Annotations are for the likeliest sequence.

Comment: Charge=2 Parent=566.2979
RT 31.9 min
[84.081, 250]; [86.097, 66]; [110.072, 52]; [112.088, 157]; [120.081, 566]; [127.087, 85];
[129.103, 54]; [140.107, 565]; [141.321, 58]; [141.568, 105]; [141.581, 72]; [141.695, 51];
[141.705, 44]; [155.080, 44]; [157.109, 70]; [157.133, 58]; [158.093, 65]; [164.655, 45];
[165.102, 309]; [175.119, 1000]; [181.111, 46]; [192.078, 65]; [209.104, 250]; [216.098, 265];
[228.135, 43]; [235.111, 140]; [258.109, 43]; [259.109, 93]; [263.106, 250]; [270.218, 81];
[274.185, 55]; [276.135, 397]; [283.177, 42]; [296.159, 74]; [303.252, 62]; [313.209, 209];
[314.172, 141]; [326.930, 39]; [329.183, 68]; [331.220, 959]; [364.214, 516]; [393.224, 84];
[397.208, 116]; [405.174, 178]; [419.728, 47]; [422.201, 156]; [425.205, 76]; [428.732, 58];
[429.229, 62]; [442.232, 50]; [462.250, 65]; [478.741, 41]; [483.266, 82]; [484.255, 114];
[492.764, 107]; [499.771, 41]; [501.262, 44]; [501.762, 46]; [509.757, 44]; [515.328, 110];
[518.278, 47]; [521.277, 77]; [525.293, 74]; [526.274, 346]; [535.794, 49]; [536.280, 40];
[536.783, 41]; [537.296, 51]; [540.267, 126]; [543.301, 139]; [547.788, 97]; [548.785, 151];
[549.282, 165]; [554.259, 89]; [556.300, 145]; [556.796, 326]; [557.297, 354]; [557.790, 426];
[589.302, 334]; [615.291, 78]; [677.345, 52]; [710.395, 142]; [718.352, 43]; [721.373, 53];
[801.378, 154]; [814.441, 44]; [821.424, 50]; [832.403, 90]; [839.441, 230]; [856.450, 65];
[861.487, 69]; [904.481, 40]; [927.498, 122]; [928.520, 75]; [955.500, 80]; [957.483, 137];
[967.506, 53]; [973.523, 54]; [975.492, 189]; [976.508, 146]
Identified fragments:
175.119 y1 +R
331.220 y2 +R
543.301 y4 +PD
364.214 y5++ +K[Propionyl]
428.732 y6++ +E
492.764 y7++ +Q
276.135 b2 +FQ
405.174 b3 +E
589.302 b4 +K[Propionyl]
801.378 b6 +PD
957.483 b7 +R
157.109 y1-H2O
158.093 y1-NH3
313.209 y2-H2O
525.293 y4-H2O
526.274 y4-NH3
710.395 y5-NH3
839.441 y6-NH3
419.728 y6-H2O++
967.506 y7-NH3
484.255 y7-NH3++
259.109 b2-NH3
557.297 precursor-H2O++
557.790 precursor-NH3++
258.109 QE internal
296.159 EK[Propionyl]-H2O internal
314.172 EK[Propionyl] internal
397.208 K[Propionyl]PD internal
442.232 QEK[Propionyl] internal
112.088 imm(R-NH3)
120.081 imm(F)
429.229 y6++ M+1
Matches:
- FQEK[Propionyl]PDRR, probable
Molecular formula: C49H78N16O15
Matched intensity: 52%
Bonds covered: 6 of 7
Protein match: Secernin-1 (SCRN1, Q12765)
Location: 337-344

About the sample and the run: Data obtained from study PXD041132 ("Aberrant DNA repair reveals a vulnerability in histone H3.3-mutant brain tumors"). Organism of origin: Homo sapiens. Experimental condition: strain: U2OS; material: cells (histone gel bands from total extract). Digestion protease: trypsin. Acquisition details: instrument Q Exactive HF, fragmentation HCD.